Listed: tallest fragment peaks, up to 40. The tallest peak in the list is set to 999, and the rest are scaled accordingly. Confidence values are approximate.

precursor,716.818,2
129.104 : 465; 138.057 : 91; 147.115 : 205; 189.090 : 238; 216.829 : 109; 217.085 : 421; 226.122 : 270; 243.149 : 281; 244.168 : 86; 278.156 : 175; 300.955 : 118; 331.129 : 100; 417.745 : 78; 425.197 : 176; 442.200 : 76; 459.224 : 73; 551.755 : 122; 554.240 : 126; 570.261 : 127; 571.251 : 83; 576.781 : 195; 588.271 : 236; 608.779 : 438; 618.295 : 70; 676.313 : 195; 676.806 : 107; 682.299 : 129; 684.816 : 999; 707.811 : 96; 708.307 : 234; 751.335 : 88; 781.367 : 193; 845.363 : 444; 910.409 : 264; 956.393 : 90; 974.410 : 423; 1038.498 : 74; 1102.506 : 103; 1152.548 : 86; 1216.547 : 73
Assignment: SENKEYQEM(+15.99)MK (highly likely, 90%); or SENKEYQEMM(+15.99)K (less likely, 5%)
The site of the modification is ambiguous.
Modifications: oxidation on M9
Chemical formula: C58H93N15O23S2
Calculated mass: 1431.6010 Da
Share of listed intensity explained: 84%
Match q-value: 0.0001
Protein: Extracellular electron transfer flavoprotein PplA (pplA, A0AAW9K6Z1)
Location: 232-242
Organism: Carnobacterium maltaromaticum
Measured neutral mass: 1431.621 Da
Annotation (top candidate): 129.10 = y1-H2O, 147.12 = y1, 189.09 = a2, 217.09 = b2, 243.15 = internal NK, 278.16 = y2, 331.13 = b3, 425.20 = y3, 442.20 = b4-NH3, 459.22 = b4, 551.76 = y8^2+, 554.24 = y4, 570.26 = b5-H2O, 576.78 = y9-CH4SO^2+, 588.27 = b5, 608.78 = y9^2+, 682.30 = y5, 684.82 = parent-CH4SO^2+, 707.81 = parent-H2O^2+, 708.31 = parent-NH3^2+, 751.34 = b6, 781.37 = y6-CH4SO, 845.36 = y6, 910.41 = y7-CH4SO, 956.39 = y7-H2O, 974.41 = y7, 1102.51 = y8, 1152.55 = y9-CH4SO, 1216.55 = y9

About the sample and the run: Sample details: material: bacterial cells; medium: meat simulation medium; time: exponential growth phase. Proteolysis: trypsin. Instrument: Q Exactive HF-X; fragmentation: HCD.